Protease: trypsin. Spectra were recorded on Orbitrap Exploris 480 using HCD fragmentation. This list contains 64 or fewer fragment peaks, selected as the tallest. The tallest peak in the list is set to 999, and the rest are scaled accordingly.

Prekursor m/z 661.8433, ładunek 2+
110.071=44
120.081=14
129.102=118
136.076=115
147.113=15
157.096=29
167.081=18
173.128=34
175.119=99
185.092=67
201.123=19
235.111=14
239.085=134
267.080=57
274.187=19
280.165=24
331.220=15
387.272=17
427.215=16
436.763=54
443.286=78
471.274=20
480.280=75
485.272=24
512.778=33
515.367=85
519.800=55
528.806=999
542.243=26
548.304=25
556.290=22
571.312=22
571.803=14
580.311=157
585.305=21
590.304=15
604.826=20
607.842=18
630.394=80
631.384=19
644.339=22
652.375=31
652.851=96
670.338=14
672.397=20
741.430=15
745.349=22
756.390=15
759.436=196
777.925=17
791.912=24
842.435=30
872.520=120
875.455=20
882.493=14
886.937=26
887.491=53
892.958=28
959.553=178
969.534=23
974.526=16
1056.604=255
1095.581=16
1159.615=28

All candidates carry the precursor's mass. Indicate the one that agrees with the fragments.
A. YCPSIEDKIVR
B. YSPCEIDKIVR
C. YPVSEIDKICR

Chosen: A (YCPSIEDKIVR).

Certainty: 0.99
Fragment assignments:
175.119  y1
274.187  y2
387.272  y3
515.367  y4
630.394  y5
759.436  y6
872.520  y7
436.763  y7^2
959.553  y8
480.280  y8^2
1056.604  y9
528.806  y9^2
1159.615  y10
580.311  y10^2
267.080  b2
741.430  y6-H2O
471.274  y8-H2O^2
519.800  y9-H2O^2
571.803  y10-NH3^2
239.085  a2
157.096  int PS-CO
167.081  int PS-H2O
173.128  int SI-CO
185.092  int PS
201.123  int SI
542.243  int PSIED
670.338  int PSIEDK
136.076  Imm-Y